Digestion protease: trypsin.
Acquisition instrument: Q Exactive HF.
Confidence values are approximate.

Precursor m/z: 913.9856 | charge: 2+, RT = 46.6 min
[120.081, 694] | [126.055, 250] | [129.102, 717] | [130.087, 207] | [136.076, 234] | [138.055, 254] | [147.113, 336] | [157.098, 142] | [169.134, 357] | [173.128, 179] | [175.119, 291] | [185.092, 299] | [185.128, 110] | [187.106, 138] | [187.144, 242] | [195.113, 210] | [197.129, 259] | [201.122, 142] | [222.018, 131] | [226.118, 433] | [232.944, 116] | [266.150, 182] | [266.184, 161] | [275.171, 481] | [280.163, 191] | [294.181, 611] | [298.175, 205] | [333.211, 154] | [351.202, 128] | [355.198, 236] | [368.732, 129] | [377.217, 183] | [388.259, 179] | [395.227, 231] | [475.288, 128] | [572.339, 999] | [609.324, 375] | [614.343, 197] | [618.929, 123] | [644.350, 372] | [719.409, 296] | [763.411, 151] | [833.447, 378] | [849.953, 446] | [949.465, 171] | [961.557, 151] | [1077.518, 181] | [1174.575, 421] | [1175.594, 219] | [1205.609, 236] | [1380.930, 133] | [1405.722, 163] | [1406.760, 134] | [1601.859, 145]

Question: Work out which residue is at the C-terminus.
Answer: Lysine [K].

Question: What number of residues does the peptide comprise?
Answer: Its length is 18 residues.

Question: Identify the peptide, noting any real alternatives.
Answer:
1) GAPPVTVDEKNFPSLGAK [secure]

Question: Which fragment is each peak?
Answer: 572.339 is y6; 129.102 is y1-H2O; 120.081 is imm(F); 294.181 is PPV internal; 275.171 is y3; 849.953 is y16^2; 226.118 is b3; 833.447 is y8; 609.324 is PPVTVD internal; 147.113 is y1; 719.409 is y7; 1205.609 is y11; 355.198 is PSLG internal; 395.227 is PPVT internal; 130.087 is y1-NH3; 298.175 is PVT internal; 280.163 is PVT-H2O internal; 266.150 is APP internal; 388.259 is y4; 1405.722 is y13; 961.557 is y9; 1601.859 is y15; 201.122 is y2-NH3; 475.288 is y5

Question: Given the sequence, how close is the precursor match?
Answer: Calculated m/z 913.9860 implies an error of -0.4 ppm.

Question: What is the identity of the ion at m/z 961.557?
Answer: m/z 961.557 is identified as y9, representing the last 9 residues (KNFPSLGAK), charge 1+.

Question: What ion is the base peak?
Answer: m/z 572.339 is identified as y6, representing the last 6 residues (PSLGAK), charge 1+.